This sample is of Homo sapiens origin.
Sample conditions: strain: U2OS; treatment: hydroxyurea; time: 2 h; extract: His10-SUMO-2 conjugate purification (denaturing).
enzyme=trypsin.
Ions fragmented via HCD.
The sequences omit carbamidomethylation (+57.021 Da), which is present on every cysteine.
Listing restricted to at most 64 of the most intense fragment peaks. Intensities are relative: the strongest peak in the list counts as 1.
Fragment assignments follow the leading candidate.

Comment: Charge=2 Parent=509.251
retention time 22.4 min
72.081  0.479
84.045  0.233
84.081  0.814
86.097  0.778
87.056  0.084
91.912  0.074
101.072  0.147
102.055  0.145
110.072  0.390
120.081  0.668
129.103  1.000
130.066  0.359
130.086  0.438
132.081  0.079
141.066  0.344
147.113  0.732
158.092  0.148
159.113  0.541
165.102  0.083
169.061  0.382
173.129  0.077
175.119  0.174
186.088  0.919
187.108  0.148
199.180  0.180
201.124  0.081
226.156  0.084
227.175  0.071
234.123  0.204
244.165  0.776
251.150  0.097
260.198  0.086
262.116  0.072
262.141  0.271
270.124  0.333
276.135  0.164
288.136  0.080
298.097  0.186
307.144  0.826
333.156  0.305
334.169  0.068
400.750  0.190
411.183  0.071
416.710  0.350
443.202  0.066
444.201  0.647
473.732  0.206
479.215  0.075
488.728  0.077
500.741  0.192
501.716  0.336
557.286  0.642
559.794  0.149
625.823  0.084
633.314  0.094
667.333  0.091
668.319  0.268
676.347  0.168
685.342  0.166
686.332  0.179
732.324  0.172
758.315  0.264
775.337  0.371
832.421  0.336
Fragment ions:
147.113: y1 +K
307.144: y2 +C
444.201: y3 +H
557.286: y4 +L
685.342: y5 +Q
832.421: y6 +F
416.710: y6(2+)
473.732: y7(2+) +N
186.088: b2 +AN
333.156: b3 +F
129.103: y1-H2O
130.086: y1-NH3
668.319: y5-NH3
169.061: b2-NH3
443.202: b4-H2O
158.092: a2
500.741: parent-NH3(2+)
234.123: NF-CO internal
251.150: LH internal
262.116: NF internal
276.135: FQ internal
298.097: HC internal
411.183: LHC internal
84.045: immonium Q-NH3
84.081: immonium K-NH3
86.097: immonium L/I
87.056: immonium N
101.072: immonium Q
110.072: immonium H
120.081: immonium F
Leading candidate: ANFQLHCK
Reliability: 99%
PTMs: only the fixed ones; Molecular formula: C44H68N14O12S; Monoisotopic mass: 1016.4862 Da; Matched intensity: 63%; Bond coverage: 7 of 7; Order not shown by the fragments: none